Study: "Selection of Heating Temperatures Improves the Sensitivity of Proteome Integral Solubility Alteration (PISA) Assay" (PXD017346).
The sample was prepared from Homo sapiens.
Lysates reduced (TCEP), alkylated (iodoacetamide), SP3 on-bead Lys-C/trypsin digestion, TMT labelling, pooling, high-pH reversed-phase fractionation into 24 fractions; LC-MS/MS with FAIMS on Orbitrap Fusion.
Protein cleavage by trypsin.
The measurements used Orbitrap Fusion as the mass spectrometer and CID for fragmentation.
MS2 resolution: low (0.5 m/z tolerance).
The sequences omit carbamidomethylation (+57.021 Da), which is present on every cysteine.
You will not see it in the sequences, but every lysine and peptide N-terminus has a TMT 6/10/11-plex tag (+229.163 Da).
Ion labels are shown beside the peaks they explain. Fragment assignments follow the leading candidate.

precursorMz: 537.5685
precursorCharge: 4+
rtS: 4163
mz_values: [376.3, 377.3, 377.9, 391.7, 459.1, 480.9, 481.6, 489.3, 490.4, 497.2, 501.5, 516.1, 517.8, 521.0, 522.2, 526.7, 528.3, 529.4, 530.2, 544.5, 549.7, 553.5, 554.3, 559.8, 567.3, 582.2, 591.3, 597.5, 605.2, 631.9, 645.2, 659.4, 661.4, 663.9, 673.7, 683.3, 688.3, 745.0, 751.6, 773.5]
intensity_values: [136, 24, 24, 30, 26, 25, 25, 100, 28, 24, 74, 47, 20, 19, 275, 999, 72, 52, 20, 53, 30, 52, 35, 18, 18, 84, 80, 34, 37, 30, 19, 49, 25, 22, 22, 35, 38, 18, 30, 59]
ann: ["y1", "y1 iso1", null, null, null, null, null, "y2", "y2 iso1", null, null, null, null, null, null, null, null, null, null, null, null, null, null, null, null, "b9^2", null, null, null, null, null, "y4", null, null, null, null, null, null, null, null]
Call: SALSGHLETVILGLLK + a calcium ion in place of two protons (+37.947 Da) (site open)
Posterior probability: 0.90
Measured neutral mass: 2146.245 Da